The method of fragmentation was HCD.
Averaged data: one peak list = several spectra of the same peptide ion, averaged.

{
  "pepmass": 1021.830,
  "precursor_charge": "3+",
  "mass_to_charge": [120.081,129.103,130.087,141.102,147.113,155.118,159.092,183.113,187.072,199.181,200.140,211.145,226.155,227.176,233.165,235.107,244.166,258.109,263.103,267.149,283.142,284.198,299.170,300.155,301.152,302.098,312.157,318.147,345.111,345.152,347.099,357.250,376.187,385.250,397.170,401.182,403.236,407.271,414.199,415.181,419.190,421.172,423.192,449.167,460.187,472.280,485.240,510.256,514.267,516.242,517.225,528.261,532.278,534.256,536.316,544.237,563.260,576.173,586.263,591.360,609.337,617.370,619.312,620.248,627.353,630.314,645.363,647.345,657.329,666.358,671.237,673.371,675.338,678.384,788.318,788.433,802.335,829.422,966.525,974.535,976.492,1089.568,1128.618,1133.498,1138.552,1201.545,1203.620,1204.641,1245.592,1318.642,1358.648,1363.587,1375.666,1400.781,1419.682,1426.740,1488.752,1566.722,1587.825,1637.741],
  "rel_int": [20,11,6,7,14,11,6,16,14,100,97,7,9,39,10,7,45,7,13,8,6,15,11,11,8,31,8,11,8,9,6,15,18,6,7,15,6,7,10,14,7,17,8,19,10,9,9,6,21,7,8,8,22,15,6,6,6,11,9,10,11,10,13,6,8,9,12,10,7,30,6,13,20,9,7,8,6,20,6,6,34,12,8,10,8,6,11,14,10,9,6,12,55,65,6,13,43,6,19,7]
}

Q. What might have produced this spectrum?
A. {"IIGEDFIGGDDC(cam)ALVLGDNIFYGHDLPK": "99%"}

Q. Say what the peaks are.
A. 199.18 [a2]; 1375.67 [y12]; 244.17 [y2]; 1488.75 [y13]; 227.18 [b2]; 976.49 [y8]; 302.10 [GED internal]; 666.36 [y6]; 675.34 [b6]; 829.42 [y7]; 120.08 [F immonium]; 1587.83 [y14]; 449.17 [GEDF internal]; 376.19 [DFI internal]; 357.25 [y3]; 284.20 [b3]; 1204.64 [y10 isotope]; 147.11 [y1]; 415.18 [IGED internal]; 187.07 [GE internal]; 263.10 [DF internal]; 1089.57 [y9]; 1363.59 [b13]; 609.34 [y5]; 1203.62 [y10]; 300.16 [IGE internal]; 129.10 [y1-H2O]; 647.35 [a6]; 460.19 [DC(cam)AL internal]; 472.28 [y4]; 226.16 [y2-H2O]; 1318.64 [y11]; 235.11 [DF-CO internal]; 657.33 [b6-H2O]; 211.15 [LP internal]; 130.09 [y1-NH3]; 347.10 [DC(cam)A internal]; 510.26 [b5-H2O]; 1358.65 [y12-NH3]

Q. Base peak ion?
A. At m/z 199.181 the ion is a2, which denotes the first 2 residues (II), charge 1+, minus CO.

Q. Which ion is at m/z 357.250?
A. Ion y3 is the peak at m/z 357.250: the last 3 residues (LPK), charge 1+.

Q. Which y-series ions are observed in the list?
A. y1, y2, y3, y4, y5, y6, y7, y8, y9, y10, y11, y12, y13 and y14.